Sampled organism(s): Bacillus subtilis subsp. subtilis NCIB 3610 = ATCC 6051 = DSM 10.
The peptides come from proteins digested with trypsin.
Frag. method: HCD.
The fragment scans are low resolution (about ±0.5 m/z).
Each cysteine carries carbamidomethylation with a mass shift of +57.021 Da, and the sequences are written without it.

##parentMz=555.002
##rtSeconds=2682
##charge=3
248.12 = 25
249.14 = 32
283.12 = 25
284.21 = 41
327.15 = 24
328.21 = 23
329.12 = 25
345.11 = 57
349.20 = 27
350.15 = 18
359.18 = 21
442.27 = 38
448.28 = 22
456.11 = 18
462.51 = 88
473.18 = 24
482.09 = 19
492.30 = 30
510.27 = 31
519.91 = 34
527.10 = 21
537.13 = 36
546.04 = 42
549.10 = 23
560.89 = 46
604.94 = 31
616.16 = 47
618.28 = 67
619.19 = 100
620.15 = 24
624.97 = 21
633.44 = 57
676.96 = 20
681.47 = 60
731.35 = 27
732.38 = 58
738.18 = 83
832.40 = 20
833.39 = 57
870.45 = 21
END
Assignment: STLLQHLNGLLKPTK [99%]
Modified residues: none
Theoretical neutral mass: 1661.9828 Da
Explained intensity: 31%
Bond coverage: 9 of 14
Organism: Bacillus subtilis
Residues the ladder does not order: S1-T2, N8-L11, T14-K15
Labelled peaks: y2 248.12; y3 345.11; y4 473.18; y8 870.45; y9++ 492.30; y10++ 560.89; y11++ 624.97; y12++ 681.47; y13++ 738.18; y3-H2O 327.15; b3-H2O 284.21; p-H2O+++ 549.10